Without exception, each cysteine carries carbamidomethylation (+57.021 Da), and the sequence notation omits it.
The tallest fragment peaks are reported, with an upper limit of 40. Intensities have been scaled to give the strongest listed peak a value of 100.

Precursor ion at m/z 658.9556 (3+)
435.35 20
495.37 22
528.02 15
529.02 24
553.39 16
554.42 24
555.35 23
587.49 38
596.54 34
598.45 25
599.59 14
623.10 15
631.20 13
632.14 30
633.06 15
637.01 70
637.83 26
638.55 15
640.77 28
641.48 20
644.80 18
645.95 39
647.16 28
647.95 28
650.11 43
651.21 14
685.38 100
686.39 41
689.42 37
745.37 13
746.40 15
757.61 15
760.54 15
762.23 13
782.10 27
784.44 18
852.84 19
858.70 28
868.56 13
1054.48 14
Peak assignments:
- y3, 435.35
- b8²⁺, 495.37
- b10-H2O²⁺, 587.49
- b10²⁺, 596.54
- y4, 598.45
- b11-H2O²⁺, 637.01
- b11²⁺, 645.95
- y5, 685.38
- y5+i, 686.39
- b12²⁺, 689.42
- y12²⁺, 757.61
- y6, 784.44
- b14²⁺, 852.84
Top candidate: M[+15.9949]EGKDPWEDSVSYYPR, near certain
Modifications: oxidation on M1
Calculated mass: 1973.8465 Da
Precursor mass error: -0.8 ppm
Bond coverage: 7 of 15
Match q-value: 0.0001
From protein: Cytochrome c oxidase subunit 5B, mitochondrial (CGI_10019936, K1PZT2)
Neutral mass: 1973.845 Da

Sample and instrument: The biological material was derived from Magallana gigas. Sample conditions: material: gill mitochondria; extract: phosphoprotein-enriched mitochondrial proteins. Enzyme: trypsin. The fragment scans are low resolution (about ±0.5 m/z).